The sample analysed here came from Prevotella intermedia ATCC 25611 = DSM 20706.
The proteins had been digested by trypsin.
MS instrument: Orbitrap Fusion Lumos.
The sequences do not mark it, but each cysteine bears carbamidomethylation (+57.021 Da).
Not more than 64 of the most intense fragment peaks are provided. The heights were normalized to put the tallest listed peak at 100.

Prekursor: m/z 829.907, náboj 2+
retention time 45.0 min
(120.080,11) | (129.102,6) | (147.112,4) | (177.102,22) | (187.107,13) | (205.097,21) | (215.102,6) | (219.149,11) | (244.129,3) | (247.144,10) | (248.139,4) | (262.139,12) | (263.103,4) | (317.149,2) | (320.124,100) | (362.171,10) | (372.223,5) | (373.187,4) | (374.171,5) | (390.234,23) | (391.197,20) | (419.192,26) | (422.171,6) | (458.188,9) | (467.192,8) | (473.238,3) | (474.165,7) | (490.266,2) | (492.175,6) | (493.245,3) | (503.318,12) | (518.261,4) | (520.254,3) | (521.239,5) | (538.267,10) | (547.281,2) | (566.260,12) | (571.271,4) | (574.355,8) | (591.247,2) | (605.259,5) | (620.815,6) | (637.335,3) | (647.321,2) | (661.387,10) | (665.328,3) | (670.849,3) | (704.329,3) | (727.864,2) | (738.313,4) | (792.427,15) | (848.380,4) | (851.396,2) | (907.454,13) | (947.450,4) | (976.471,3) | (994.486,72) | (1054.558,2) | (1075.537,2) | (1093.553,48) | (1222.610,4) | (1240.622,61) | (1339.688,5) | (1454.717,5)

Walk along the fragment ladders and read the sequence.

Precursor record: m/z 829.907 | charge 2+ | neutral mass 1657.799 Da.

y ions in order from the C-terminus, measured from water plus a proton (19.018):
y1 147.112: +128.094 = K
y2 262.139: +115.027 = D
y3 390.234: +128.095 = K
y4 503.318: +113.084 = L/I
y5 574.355: +71.037 = A
y6 661.387: +87.032 = S
y7 792.427: +131.040 = M
y8 907.454: +115.027 = D
y9 994.486: +87.032 = S
y10 1093.553: +99.067 = V
y11 1240.622: +147.069 = F
y12 1339.688: +99.066 = V
y13 1454.717: +115.029 = D
From the final y ion to the whole peptide (MH+): 204.09 = a gap that fits F + G (order open)

Reading from the N-terminal end, the b series starts at a proton (1.007):
b2 205.097: +204.090 = a gap that fits F + G (order open)
b3 320.124: +115.027 = D
b4 419.192: +99.068 = V
b5 566.260: +147.068 = F
b6 665.328: +99.068 = V

Putting the steps together: <204.090>DVFVSDMSALKDK. This is not a full sequence. Each L may be isoleucine.

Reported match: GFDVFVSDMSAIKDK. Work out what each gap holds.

204.090 = GF (calculated 204.090)
The peptide's calculated mass is 1657.802 Da.

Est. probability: 0.99
Annotation: y1 147.112 | y2 262.139 | y3 390.234 | y4 503.318 | y5 574.355 | y6 661.387 | y7 792.427 | y8 907.454 | y9 994.486 | y10 1093.553 | y10++ 547.281 | y11 1240.622 | y11++ 620.815 | y12 1339.688 | y13 1454.717 | y13++ 727.864 | b2 205.097 | b3 320.124 | b4 419.192 | b5 566.260 | b6 665.328 | y1-H2O 129.102 | y2-H2O 244.129 | y3-H2O 372.223 | y9-H2O 976.471 | y10-H2O 1075.537 | y11-H2O 1222.610 | b6-H2O 647.321 | a2 177.102 | a4 391.197 | a5 538.267 | a6 637.335 | int(VS) 187.107 | int(DV) 215.102 | int(VF-CO) 219.149 | int(VF) 247.144 | int(FD) 263.103 | int(FDV) 362.171 | F immonium 120.080